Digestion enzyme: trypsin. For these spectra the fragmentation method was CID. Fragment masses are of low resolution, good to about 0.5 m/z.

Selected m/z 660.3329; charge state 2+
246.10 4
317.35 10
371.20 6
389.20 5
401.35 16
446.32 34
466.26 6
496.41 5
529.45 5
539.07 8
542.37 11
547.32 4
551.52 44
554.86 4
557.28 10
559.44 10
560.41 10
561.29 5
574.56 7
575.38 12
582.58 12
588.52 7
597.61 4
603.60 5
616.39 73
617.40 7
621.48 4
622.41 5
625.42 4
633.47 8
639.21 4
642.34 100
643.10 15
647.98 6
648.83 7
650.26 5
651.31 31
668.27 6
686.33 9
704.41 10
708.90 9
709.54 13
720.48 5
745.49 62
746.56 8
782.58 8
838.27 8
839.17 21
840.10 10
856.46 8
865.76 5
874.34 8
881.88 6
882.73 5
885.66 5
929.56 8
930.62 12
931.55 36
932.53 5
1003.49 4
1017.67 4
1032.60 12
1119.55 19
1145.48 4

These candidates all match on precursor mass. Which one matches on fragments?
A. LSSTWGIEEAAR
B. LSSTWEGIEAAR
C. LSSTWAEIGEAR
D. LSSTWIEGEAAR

Candidate B, LSSTWEGIEAAR.

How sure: firm
Peaks accounted for:
616.39 y(6)
745.49 y(7)
551.52 y(10)-H2O^2
931.55 y(8)
446.32 y(4)
651.31 precursor-H2O^2
1119.55 y(10)
1032.60 y(9)
575.38 b(5)
542.37 y(5)-NH3
704.41 b(6)
317.35 y(3)
560.41 y(10)^2
557.28 b(5)-H2O
559.44 y(5)
686.33 b(6)-H2O
856.46 b(8)-H2O
746.56 y(7) 13C
617.40 y(6) 13C
371.20 b(4)-H2O
932.53 y(8) 13C
389.20 b(4)
246.10 y(2)
1145.48 b(11)
1003.49 b(9)
547.32 a(5)